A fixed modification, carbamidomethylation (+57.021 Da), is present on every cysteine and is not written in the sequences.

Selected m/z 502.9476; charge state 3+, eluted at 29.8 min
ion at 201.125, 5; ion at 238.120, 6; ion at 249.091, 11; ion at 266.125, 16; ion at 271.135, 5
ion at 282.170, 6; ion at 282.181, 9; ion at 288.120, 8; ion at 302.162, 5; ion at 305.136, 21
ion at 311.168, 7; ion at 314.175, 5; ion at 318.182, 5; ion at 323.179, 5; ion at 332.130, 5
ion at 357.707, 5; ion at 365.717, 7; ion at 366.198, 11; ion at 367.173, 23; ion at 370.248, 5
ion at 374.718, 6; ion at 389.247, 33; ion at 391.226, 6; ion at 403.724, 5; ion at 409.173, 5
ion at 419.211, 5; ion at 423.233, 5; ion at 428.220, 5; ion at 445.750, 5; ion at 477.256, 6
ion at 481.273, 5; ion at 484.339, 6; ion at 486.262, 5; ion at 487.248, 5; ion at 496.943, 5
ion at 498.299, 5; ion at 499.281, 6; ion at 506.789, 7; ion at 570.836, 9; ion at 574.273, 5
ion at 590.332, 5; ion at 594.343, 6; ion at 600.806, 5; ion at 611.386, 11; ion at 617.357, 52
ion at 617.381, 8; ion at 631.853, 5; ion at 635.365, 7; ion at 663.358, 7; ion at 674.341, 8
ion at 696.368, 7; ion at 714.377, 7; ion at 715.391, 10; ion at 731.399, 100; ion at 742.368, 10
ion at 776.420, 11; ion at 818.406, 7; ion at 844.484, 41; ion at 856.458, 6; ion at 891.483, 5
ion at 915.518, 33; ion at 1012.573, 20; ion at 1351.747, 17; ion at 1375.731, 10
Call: HQTKPALNLDTLR
Est. probability: 99%
Mass error: -6.9 ppm | Share of listed intensity explained: 57% | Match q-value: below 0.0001 | From protein: Zona pellucida sperm-binding protein 2 (ZP2, Q9BH10) | Organism: Bos taurus
Labelled peaks:
389.247,y3 +TLR
617.357,y5 +LD
731.399,y6 +N
844.484,y7 +L
915.518,y8 +A
1012.573,y9 +P
506.789,y9^2
570.836,y10^2 +K
266.125,b2 +HQ
367.173,b3 +T
663.358,b6 +KPA
486.262,y4-18
487.248,y4-17
714.377,y6-17
1351.747,y12-18
477.256,b4-18
323.179,b6-18^2
496.943,precursor-18^3
282.181,int. PAL

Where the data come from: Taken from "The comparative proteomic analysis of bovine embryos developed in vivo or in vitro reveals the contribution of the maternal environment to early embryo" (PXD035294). The sample was prepared from Bos taurus. Sample conditions: material: pool of 4 embryos; time: 8-12 cell stage. The peptides result from digestion with trypsin. Recorded on timsTOF.